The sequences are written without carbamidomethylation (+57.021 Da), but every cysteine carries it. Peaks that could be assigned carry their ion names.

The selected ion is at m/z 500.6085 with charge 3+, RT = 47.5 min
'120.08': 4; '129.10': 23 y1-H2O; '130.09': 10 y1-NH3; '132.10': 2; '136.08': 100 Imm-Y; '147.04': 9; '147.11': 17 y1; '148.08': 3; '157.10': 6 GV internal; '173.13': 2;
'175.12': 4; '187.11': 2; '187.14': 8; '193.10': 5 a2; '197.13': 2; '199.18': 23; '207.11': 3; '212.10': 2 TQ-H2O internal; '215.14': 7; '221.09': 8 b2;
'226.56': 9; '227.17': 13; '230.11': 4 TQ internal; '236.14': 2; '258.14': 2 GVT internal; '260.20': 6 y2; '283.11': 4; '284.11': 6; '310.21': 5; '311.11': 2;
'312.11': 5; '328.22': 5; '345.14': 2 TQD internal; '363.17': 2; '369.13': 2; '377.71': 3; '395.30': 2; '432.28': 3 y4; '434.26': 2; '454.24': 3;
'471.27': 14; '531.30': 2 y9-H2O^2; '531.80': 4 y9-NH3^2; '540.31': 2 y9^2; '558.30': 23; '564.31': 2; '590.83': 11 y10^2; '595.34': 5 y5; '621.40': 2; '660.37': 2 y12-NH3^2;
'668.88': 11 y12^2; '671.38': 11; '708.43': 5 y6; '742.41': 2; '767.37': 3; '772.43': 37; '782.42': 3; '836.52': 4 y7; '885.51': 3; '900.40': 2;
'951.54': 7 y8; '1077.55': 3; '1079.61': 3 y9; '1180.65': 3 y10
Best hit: YGVTQDKLYTAIK
Estimated confidence: 99%
Modified residues: none | Formula: C69H110N16O21 | Explained intensity: 51% | Bonds covered: 11 of 12 | Order not fixed by the main ion series: T10-A11

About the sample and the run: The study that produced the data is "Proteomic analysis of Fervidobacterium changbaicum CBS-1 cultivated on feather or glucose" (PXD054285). Sample source (organism): Fervidobacterium changbaicum. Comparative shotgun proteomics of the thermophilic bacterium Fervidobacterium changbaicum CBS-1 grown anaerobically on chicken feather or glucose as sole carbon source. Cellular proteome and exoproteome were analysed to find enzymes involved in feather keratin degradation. The peptides come from proteins digested with trypsin. For these measurements the instrument was Orbitrap Exploris 480.